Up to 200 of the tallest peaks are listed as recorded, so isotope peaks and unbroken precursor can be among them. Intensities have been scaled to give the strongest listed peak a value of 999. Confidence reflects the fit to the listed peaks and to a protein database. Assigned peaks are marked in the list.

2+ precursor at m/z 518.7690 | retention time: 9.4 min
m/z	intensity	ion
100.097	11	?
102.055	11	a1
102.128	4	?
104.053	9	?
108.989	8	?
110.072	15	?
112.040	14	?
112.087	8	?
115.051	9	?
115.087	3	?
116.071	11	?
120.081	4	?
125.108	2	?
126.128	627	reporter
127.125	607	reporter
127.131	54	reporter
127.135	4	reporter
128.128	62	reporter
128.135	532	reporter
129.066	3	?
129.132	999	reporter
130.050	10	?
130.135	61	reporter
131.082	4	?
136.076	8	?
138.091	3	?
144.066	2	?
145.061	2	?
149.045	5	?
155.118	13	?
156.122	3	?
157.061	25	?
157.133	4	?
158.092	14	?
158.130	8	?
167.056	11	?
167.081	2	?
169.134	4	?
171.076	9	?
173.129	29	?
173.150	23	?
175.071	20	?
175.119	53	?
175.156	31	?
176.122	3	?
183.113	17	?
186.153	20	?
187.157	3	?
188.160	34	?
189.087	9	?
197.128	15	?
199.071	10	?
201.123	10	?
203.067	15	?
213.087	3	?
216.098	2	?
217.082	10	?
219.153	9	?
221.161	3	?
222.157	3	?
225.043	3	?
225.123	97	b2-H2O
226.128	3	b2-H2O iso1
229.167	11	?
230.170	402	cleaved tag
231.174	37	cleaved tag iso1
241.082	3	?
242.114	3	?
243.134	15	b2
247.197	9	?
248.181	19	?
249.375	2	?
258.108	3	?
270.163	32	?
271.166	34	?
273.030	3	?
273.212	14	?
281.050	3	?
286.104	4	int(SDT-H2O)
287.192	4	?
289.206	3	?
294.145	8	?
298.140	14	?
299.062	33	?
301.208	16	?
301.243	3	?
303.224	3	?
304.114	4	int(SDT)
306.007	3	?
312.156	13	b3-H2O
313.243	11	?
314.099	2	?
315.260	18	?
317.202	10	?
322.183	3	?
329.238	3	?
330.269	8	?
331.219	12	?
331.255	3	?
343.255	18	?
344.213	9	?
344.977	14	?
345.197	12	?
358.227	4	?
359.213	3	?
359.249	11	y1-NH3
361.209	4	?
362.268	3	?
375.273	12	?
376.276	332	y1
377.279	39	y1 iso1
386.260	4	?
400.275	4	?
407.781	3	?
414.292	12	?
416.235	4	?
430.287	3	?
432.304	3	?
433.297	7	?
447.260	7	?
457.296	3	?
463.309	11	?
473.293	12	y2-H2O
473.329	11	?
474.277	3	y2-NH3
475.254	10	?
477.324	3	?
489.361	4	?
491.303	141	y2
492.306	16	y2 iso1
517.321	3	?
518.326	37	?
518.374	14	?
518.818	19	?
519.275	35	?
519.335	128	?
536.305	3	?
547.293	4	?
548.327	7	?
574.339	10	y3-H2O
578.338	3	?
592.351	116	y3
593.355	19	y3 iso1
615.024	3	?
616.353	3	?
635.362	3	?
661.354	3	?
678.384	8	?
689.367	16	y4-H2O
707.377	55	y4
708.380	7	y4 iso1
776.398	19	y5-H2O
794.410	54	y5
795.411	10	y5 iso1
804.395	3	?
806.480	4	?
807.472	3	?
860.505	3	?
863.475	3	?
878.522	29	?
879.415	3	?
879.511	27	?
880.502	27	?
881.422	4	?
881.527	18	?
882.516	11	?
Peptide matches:
* [Acetyl]-SLSDTDK[TMT6plex] (99%)
Precursor mass error: -5.1 ppm
Observed mass: 1035.523 Da

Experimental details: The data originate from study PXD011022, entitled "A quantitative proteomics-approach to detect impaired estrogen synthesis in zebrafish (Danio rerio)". Organism(s): Danio rerio. Experimental condition: material: testis; time: 21 days exposure. Proteins were proteolysed with trypsin. Recorded on Q Exactive.